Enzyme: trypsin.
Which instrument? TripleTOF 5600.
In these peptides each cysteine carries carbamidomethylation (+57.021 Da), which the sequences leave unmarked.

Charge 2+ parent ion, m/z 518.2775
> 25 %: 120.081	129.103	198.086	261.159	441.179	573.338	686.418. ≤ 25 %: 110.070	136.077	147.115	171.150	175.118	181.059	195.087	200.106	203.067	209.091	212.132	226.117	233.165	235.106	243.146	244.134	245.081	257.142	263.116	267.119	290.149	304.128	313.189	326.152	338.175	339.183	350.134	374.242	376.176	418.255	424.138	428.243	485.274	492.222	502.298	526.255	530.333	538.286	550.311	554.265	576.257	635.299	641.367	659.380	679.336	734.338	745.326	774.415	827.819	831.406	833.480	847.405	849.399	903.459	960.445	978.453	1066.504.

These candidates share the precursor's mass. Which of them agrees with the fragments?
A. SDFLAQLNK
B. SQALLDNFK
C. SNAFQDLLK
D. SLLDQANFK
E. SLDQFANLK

Answer: A, SDFLAQLNK. For the b and y ions, the match counts are 9 for A, 1 for B, 1 for C, 1 for D and 2 for E.

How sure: almost certain, 99%
Fragment annotation:
F immonium 120.081
y5 573.338
y1-H2O 129.103
y2 261.159
y6 686.418
internal-LAQ 313.189
y3 374.242
b2 203.067
y4-NH3 485.274
b3 350.134
y7 833.480
y2-NH3 244.134
y2-H2O 243.146
y1 147.115
y4 502.298